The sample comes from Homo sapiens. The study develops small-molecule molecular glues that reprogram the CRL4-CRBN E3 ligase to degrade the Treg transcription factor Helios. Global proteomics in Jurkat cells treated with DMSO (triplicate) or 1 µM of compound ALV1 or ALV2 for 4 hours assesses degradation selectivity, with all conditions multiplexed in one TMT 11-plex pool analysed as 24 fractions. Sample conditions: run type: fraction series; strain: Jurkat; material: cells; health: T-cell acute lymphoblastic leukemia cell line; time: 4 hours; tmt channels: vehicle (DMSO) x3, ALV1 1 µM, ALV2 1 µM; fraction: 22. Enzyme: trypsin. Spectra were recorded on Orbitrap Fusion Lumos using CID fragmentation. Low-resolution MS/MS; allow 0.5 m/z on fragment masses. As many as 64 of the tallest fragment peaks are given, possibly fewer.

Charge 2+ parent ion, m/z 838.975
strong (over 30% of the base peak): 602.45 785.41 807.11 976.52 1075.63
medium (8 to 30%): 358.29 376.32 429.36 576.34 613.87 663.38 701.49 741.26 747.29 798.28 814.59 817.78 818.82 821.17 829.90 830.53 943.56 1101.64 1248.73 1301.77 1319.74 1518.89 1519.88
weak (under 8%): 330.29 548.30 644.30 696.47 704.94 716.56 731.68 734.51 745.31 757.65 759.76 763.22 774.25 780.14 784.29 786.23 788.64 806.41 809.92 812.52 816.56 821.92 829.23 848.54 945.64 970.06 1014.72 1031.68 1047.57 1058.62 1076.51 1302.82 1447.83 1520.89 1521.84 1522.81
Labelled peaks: y1+ +K[+229.1629] at 376.32, y3+ +PE at 602.45, y4+ +V at 701.49, y6+ +NQ at 943.56, y7+ +A at 1014.72, y8+ +S at 1101.64, y9+ +F at 1248.73, y10+ +A at 1319.74, b1+ +[+229.1629]-Q at 358.29, b2+ +A at 429.36, b3+ +F at 576.34, b4+ +S at 663.38, b5+ +A at 734.51, b6+ +N at 848.54, b7+ +Q at 976.52, b8+ +V at 1075.63, y5-NH3+ at 812.52, b5-H2O+ at 716.56, b8-NH3+ at 1058.62, a1+ at 330.29, a3+ at 548.30, a8+ at 1047.57, b10+ or y10-H2O+ at 1301.77, precursor-H2O++ at 829.90, b8+ iso1 at 1076.51
What it could be:
1) [+229.1629]-QAFSANQVPEK[+229.1629] | 99%
Formula: C69[13C]8H123N17[15N]2O22
Theoretical neutral mass: 1675.9299 Da
Source protein: All-trans-retinol 13,14-reductase (RETSAT, Q6NUM9)
Location: 57-67
Precursor neutral mass: 1675.935 Da